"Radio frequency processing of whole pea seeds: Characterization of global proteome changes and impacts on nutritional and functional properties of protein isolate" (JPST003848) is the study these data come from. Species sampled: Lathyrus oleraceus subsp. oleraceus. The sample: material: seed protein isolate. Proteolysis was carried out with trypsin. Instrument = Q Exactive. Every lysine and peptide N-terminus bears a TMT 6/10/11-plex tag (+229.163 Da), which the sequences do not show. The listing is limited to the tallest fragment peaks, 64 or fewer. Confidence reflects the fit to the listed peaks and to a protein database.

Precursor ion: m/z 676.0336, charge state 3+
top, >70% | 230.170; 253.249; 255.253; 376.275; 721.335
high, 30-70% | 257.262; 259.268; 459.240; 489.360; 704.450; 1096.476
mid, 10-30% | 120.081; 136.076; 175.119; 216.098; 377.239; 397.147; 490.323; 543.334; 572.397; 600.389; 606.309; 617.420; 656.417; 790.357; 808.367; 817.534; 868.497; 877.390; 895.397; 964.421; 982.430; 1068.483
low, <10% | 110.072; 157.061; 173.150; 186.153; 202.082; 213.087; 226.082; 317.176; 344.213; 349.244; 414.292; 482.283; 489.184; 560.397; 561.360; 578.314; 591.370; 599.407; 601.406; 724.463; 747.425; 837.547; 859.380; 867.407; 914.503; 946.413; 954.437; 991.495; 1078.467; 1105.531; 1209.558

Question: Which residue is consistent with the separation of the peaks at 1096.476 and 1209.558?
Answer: A difference of 113.082 is observed; it matches leucine or isoleucine (L/I), residue mass 113.084.

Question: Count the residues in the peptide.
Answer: The peptide has 14 residues.

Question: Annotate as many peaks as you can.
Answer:
376.275 y1 +K
489.360 y2 +L
617.420 y3 +Q
704.450 y4 +S
817.534 y5 +L
344.213 b1 +N
459.240 b2 +D
606.309 b3 +F
721.335 b4 +D
808.367 b5 +S
895.397 b6 +S
982.430 b7 +S
1096.476 b8 +N
1209.558 b9 +L
599.407 y3-H2O
600.389 y3-NH3
790.357 b5-H2O
877.390 b6-H2O
964.421 b7-H2O
1078.467 b8-H2O
578.314 a3
867.407 a6
954.437 a7
1068.483 a8
202.082 SN internal
216.098 SQ internal
120.081 immonium F
230.170 cleaved tag

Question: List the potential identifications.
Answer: NDFDSSSNLLSQLK
Est. probability: 99%
Runners-up: -

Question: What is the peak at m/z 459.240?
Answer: m/z 459.240: b2, the first 2 residues (ND), charge 1+.